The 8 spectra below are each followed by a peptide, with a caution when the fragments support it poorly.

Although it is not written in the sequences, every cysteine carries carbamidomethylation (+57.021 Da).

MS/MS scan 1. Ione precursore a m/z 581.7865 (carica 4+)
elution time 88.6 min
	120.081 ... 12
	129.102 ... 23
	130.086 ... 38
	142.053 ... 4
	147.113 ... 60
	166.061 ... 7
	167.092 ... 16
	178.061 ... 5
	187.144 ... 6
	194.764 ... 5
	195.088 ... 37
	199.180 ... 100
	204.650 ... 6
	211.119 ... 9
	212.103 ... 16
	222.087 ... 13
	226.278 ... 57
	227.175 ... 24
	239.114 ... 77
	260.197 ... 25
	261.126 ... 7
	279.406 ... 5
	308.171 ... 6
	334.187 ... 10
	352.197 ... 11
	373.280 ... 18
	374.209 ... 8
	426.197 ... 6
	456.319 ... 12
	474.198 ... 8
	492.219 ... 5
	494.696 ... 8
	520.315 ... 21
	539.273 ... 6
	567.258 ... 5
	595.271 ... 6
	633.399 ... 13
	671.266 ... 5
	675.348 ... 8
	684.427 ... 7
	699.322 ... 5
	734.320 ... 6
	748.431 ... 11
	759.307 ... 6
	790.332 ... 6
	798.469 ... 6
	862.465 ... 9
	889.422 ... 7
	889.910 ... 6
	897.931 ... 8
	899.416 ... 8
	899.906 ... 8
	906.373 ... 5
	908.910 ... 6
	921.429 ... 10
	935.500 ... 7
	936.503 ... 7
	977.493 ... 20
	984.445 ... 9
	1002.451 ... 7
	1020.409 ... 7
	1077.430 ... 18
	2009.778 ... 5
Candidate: no reliable match

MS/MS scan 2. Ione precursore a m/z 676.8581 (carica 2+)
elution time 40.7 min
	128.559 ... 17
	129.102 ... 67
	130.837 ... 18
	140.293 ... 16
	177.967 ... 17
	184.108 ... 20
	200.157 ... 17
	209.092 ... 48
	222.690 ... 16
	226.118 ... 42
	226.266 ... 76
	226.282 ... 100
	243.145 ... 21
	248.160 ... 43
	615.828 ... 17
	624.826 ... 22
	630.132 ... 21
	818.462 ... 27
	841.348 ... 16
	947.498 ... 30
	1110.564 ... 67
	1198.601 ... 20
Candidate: unidentified

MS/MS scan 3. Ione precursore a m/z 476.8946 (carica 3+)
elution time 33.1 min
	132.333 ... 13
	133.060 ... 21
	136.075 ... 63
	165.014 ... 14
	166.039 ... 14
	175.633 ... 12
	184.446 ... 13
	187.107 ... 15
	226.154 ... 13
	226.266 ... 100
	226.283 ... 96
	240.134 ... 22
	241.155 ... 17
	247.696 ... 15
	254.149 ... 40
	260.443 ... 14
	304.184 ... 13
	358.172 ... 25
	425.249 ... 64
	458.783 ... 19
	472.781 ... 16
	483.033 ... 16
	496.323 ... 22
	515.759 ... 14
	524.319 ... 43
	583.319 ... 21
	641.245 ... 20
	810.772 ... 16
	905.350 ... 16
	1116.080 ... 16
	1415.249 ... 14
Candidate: no peptide assigned

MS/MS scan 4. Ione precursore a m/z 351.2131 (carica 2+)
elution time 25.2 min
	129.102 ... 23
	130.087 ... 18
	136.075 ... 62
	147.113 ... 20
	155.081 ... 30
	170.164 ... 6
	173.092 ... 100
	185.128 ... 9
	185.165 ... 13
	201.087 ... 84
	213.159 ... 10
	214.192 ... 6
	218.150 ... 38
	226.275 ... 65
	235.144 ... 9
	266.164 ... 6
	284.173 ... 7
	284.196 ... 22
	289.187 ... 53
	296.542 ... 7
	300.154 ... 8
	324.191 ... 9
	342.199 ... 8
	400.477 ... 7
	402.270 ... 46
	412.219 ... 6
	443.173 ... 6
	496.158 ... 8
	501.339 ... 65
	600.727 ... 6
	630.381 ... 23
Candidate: AEVLAAK
Estimated probability: 95%
Bond coverage: 6 of 6
What each peak is:
| m/z | ion |
|---|---|
| 147.113 | y1 |
| 218.150 | y2 |
| 289.187 | y3 |
| 402.270 | y4 |
| 501.339 | y5 |
| 630.381 | y6 |
| 201.087 | b2 |
| 300.154 | b3 |
| 129.102 | y1-H2O |
| 130.087 | y1-NH3 |
| 173.092 | a2 |
| 185.128 | internal LA |
| 185.165 | internal VL-CO |
| 213.159 | internal VL |
| 284.196 | internal VLA |

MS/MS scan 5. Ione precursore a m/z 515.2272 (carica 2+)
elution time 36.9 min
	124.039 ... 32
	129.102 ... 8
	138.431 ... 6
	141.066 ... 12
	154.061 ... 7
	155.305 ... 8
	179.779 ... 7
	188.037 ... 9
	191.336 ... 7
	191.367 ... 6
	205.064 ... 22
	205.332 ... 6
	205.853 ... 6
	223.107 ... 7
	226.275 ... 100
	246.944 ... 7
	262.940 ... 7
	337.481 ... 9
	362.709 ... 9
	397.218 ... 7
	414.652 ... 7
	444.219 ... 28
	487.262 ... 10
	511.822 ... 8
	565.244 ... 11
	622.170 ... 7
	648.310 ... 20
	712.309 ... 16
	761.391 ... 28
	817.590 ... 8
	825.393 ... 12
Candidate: GM[Oxidation]IFNEM[Oxidation]R
Estimated probability: 70%
What each peak is:
| m/z | ion |
|---|---|
| 565.244 | y4 |
| 712.309 | y5 |
| 825.393 | y6 |
| 205.064 | b2 |
| 648.310 | y5-CH4SO |
| 761.391 | y6-CH4SO |
| 141.066 | b2-CH4SO |

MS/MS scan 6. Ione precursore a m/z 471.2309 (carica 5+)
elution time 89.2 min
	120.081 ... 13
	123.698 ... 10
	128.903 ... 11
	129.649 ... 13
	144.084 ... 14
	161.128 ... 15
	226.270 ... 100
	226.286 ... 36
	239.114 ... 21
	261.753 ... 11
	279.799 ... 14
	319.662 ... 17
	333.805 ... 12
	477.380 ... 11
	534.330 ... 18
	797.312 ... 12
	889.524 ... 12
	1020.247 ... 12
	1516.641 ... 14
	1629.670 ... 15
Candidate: none found

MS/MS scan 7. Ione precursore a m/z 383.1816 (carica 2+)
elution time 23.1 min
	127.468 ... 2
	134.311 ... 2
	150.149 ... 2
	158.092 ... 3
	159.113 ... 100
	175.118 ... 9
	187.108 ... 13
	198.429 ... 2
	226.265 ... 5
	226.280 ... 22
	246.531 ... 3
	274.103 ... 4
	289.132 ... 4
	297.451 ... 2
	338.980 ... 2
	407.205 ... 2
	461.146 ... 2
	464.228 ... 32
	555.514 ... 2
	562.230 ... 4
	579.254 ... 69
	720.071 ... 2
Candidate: SVDAM[Oxidation]AR
Estimated probability: 65%
What each peak is:
| m/z | ion |
|---|---|
| 175.118 | y1 |
| 464.228 | y4 |
| 579.254 | y5 |
| 187.108 | b2 |
| 158.092 | y1-NH3 |
| 562.230 | y5-NH3 |
| 159.113 | a2 |

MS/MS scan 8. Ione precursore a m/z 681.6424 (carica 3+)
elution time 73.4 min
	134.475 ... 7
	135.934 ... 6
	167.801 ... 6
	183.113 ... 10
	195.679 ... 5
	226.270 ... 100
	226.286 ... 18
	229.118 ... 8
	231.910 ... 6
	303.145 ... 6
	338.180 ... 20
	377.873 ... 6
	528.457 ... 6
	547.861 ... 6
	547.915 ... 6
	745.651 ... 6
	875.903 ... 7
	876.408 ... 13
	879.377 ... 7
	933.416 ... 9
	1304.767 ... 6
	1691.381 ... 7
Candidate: unidentified

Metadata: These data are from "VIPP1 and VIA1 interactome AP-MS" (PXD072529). The study covers Synechocystis sp. PCC 6803 and Chlamydomonas reinhardtii. The study identifies interaction partners of the chloroplast protein VIA1 and the thylakoid remodelling factor VIPP1, using FLAG and anti-VIPP1 co-immunoprecipitation with mass spectrometry in Chlamydomonas reinhardtii under standard and high light, in wild type and via1 backgrounds, with bead-only or untagged controls. A FLAG IP of a tagged VIA1 ortholog in Synechocystis sp. PCC 6803 tests conservation. Recorded for this sample: extract: co-immunoprecipitation eluate, in-gel trypsin digest. Protease used: trypsin. Peptides were fragmented with HCD.